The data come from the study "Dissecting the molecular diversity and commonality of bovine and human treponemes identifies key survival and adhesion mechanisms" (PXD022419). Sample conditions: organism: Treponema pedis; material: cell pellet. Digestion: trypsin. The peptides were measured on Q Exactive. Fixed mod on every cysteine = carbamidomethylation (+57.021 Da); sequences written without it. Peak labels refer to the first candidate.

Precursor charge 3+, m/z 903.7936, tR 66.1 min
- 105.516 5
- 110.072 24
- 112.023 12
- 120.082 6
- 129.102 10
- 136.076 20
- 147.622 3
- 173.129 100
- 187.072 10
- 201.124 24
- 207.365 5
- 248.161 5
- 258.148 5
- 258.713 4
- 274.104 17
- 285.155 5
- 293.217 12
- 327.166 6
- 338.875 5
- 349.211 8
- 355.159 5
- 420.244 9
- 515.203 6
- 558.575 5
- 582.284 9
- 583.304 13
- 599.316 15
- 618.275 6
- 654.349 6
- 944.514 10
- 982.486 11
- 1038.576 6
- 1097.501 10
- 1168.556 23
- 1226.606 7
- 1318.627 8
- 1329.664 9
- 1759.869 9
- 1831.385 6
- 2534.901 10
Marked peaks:
248.161 y2 +TK
349.211 y3 +T
420.244 y4 +A
583.304 y5 +Y
654.349 y6 +A
982.486 y10
1097.501 y11 +D
1168.556 y12 +A
599.316 b7
1329.664 b15
129.102 y1-H2O
582.284 b7-NH3
1038.576 b12-H2O
274.104 int(TGD)
136.076 imm Y
Sequence: QGGGSIVIASSVTGDIVADAGEAAYATTK, 0.90
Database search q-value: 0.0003